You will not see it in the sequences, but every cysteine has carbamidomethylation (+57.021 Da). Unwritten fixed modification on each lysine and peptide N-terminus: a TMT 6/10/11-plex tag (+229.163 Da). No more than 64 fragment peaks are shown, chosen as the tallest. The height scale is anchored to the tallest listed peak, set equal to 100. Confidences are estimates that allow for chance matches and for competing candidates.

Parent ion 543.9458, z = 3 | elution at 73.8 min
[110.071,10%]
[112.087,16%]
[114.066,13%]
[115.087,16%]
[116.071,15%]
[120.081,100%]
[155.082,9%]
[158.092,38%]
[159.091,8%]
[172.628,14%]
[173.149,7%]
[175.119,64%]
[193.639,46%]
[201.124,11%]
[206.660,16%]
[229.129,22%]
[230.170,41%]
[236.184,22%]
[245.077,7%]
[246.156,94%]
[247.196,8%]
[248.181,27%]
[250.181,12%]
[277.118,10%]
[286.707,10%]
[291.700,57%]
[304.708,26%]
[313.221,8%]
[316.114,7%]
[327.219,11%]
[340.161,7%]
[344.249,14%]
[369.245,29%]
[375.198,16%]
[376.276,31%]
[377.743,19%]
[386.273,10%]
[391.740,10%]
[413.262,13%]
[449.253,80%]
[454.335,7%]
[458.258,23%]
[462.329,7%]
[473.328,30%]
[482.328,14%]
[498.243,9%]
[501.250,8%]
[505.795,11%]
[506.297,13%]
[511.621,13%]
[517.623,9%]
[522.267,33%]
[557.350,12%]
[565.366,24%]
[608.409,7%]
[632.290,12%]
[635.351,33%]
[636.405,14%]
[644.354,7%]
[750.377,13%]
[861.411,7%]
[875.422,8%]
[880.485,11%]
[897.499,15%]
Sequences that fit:
* RLT(+79.97)AEDLFEAR	99%
Mods: phosphorylation on T3
Elemental formula: C65[13C]4H114N18[15N]O24P
Calculated mass: 1628.8126 Da
Mass error: +1.8 ppm
Intensity explained: 60%
Cleavages seen: 8 of 10
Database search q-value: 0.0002
Protein: Plectin (PLEC, Q15149)
Taxon: Homo sapiens
Residues the ladder does not order: T3-E5
What each peak is: [(175.119, "y1"), (246.156, "y2"), (375.198, "y3"), (522.267, "y4"), (635.351, "y5"), (750.377, "y6"), (386.273, "b1"), (193.639, "b1(2+)"), (250.181, "b2(2+)"), (498.243, "b6(2+)"), (158.092, "y1-NH3"), (229.129, "y2-NH3"), (861.411, "y7-H2O"), (482.328, "b2-NH3"), (291.700, "b3-H3PO4(2+)"), (327.219, "b4-H3PO4(2+)"), (391.740, "b5-H3PO4(2+)"), (897.499, "b6-H3PO4"), (449.253, "b6-H3PO4(2+)"), (505.795, "b7-H3PO4(2+)"), (245.077, "int(ED)"), (277.118, "int(FE)"), (316.114, "int(AED)"), (112.087, "immonium R-NH3"), (120.081, "immonium F"), (230.170, "whole tag"), (506.297, "b7-H3PO4(2+) 13C")]

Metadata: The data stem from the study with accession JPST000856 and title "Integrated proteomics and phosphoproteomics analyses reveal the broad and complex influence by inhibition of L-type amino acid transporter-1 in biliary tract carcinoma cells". Organism: Homo sapiens. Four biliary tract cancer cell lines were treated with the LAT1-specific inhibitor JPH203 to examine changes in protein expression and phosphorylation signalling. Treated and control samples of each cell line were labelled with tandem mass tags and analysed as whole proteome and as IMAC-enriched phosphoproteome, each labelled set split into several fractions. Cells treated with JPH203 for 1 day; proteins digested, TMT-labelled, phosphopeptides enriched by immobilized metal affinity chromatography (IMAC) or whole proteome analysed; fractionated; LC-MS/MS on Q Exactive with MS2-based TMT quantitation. Sample details: strain: HuCCT1; material: biliary tract cancer cells; extract: IMAC phosphopeptide enrichment. Protease: trypsin. The data come from Q Exactive.